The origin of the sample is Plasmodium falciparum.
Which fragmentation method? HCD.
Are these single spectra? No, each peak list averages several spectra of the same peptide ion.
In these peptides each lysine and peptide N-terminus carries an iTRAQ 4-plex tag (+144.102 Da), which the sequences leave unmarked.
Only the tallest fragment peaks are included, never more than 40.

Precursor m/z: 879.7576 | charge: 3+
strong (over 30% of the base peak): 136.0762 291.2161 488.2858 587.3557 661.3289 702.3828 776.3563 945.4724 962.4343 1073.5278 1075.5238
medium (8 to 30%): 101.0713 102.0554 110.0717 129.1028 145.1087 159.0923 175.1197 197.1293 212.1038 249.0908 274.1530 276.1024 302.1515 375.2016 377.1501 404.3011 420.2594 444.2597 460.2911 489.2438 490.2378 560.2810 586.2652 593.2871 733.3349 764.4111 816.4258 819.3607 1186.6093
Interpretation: ETIVDNEQITM[Oxidation]QIWDTAGQER, 0.99
Monoisotopic mass: 2636.2510 Da
Residues the ladder does not order: T10-Q12, G18-E20
What each peak is: y1 +R (175.1197) | y4 +GQE (489.2438) | y5 +A (560.2810) | y6 +T (661.3289) | y7 +D (776.3563) | y8 +W (962.4343) | y9 +I (1075.5238) | b1 +E (274.1530) | b2 +T (375.2016) | b3 +I (488.2858) | b4 +V (587.3557) | b5 +D (702.3828) | b6 +N (816.4258) | b7 +E (945.4724) | b8 +Q (1073.5278) | b9 +I (1186.6093) | y10-H2O 2+ (593.2871) | a3 (460.2911) | internal TM[Oxidation] (249.0908) | internal M[Oxidation]Q (276.1024) | internal TM[Oxidation]Q (377.1501) | internal QITM[Oxidation] (490.2378) | immonium Q (101.0713) | immonium E (102.0554) | immonium W (159.0923) | tag ion (145.1087)